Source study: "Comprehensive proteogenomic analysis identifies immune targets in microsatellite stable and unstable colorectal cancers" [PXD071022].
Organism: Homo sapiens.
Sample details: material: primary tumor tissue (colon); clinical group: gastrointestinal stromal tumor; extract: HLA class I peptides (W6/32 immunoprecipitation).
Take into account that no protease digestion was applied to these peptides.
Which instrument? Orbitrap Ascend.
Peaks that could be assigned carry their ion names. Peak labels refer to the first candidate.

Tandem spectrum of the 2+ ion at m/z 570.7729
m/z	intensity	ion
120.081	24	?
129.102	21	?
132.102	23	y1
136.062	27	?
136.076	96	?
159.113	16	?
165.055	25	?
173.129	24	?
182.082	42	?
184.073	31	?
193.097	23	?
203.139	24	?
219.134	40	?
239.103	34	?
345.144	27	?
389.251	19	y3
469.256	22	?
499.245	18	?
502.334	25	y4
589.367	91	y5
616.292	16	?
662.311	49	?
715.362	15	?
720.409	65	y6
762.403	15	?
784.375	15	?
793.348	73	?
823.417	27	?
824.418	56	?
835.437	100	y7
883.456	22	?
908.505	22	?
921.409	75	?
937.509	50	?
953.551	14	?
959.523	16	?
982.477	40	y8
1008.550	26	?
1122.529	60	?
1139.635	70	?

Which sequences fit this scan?
GTM(+15.99)DMSITRL - 99%

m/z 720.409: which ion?
The m/z 720.409 peak is y6, meaning the last 6 residues (MSITRL), charge 1+.

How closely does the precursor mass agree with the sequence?
We calculate m/z 570.7730, so the error is -0.2 ppm.

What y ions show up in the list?
y1, y3, y4, y5, y6, y7 and y8.

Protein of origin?
Anaphase-promoting complex subunit 1 (ANAPC1, Q9H1A4), residues 1218 to 1227.